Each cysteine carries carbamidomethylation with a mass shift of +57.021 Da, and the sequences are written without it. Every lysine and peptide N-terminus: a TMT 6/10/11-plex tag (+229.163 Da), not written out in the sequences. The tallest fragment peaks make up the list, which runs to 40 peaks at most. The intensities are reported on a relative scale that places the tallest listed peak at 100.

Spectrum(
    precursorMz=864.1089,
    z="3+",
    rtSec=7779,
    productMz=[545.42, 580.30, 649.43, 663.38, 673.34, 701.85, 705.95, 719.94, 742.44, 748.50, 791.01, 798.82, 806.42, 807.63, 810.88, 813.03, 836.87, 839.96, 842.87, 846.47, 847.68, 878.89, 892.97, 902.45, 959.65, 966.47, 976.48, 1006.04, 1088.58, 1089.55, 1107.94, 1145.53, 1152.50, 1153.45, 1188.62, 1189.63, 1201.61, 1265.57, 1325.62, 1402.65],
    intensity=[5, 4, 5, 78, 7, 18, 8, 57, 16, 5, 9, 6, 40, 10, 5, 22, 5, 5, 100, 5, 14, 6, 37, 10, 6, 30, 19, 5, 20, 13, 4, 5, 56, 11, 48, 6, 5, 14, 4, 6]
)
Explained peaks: 580.30 y3 +GM[+15.9949]K | 806.42 y5 +PE | 966.47 y6 +C | 1152.50 y7 +W | 1265.57 y8 +I | 1402.65 y9 +H | 701.85 y9^2 | 959.65 y14^2 | 1145.53 y18^2 | 673.34 b5 | 976.48 b8 +TSD | 545.42 b9^2 +I | 1188.62 b10 +V | 1325.62 b11 +H | 663.38 b11^2 | 719.94 b12^2 +I | 813.03 b13^2 +W | 892.97 b14^2 +C | 1006.04 b16^2 +PE | 1107.94 b18^2 +GM[+15.9949] | 742.44 y10-H2O^2 | 1153.45 y7 iso1 | 1189.63 b10 iso1
Sequence: AIGSDTSDIVHIWCPEGM[+15.9949]K
Match confidence: 99%
Modifications: oxidation on M18; Precursor error: +2.9 ppm; Explained intensity: 68%; Backbone bonds with an ion: 11 of 18; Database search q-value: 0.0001; From protein: Centromere protein U (CENPU, Q71F23); Location: 226-244; Organism: Homo sapiens; Observed mass: 2589.305 Da; Order not shown by the fragments: I2-D5, T6-D8, P15-E16, G17-M18

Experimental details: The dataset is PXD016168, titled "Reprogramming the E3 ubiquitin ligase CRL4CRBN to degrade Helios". The sample analysed here came from Homo sapiens. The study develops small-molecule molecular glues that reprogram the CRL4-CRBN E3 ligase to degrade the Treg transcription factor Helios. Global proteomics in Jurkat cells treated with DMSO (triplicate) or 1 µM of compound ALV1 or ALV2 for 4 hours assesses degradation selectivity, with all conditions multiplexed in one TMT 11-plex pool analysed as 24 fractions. Conditions of this sample: run type: fraction series; strain: Jurkat; material: cells; health: T-cell acute lymphoblastic leukemia cell line; time: 4 hours; tmt channels: vehicle (DMSO) x3, ALV1 1 µM, ALV2 1 µM; fraction: 3. The enzyme used for digestion was trypsin. Fragmentation by CID; spectra measured on Orbitrap Fusion Lumos. MS2 resolution: low (0.5 m/z tolerance).